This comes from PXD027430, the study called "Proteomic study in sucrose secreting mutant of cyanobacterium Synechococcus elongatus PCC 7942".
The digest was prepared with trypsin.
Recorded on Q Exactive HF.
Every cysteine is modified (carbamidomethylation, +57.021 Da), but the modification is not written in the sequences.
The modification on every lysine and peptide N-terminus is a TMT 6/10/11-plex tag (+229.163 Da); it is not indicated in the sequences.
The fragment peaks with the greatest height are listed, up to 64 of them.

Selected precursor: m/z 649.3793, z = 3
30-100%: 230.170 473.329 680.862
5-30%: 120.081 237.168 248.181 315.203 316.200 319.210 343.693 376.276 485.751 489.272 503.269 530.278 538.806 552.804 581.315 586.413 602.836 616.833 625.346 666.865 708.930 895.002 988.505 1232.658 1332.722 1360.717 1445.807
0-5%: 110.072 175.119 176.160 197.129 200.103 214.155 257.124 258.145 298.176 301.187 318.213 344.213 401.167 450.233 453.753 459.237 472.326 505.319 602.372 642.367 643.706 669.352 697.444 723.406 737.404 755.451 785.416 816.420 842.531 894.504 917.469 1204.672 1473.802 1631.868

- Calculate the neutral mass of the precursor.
  Result 1945.116 Da; calc: (m/z − 1.00728) × 3.

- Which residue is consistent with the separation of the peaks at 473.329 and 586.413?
  The observed gap, 113.084, agrees with the residue mass of leucine or isoleucine (L/I), 113.084.

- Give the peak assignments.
  376.276 is y1 +K | 473.329 is y2 +P | 237.168 is y2^2 | 586.413 is y3 +I | 842.531 is y6 +GAQ | 708.930 is y11^2 | 344.213 is b1 +N | 530.278 is b3 +AD | 343.693 is b4^2 +R | 503.269 is b7^2 +FTA | 552.804 is b8^2 +V | 581.315 is b9^2 +G | 1232.658 is b10 +A | 616.833 is b10^2 | 1360.717 is b11 +Q | 680.862 is b11^2 | 1473.802 is b12 +I | 737.404 is b12^2 | 697.444 is y4-NH3 | 669.352 is b4-NH3 | 816.420 is b5-NH3 | 917.469 is b6-NH3 | 459.237 is b6-NH3^2 | 988.505 is b7-NH3 | 1204.672 is a10 | 1332.722 is a11 | 1445.807 is a12 | 643.706 is precursor-NH3^3 | 200.103 is int AQ | 257.124 is int GAQ | 120.081 is F immonium | 230.170 is intact tag

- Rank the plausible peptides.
  NADRFTAVGAQIPK [99%]

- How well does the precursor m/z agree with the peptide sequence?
  Since the calculated m/z is 649.3790, the error works out to +0.5 ppm.

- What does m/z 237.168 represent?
  m/z 237.168 is assigned as y2^2, that is, the last 2 residues (PK), charge 2+.

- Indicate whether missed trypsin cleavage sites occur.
  Yes; the enzyme missed 1, after R4.

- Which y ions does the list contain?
  y1, y2, y3, y6 and y11.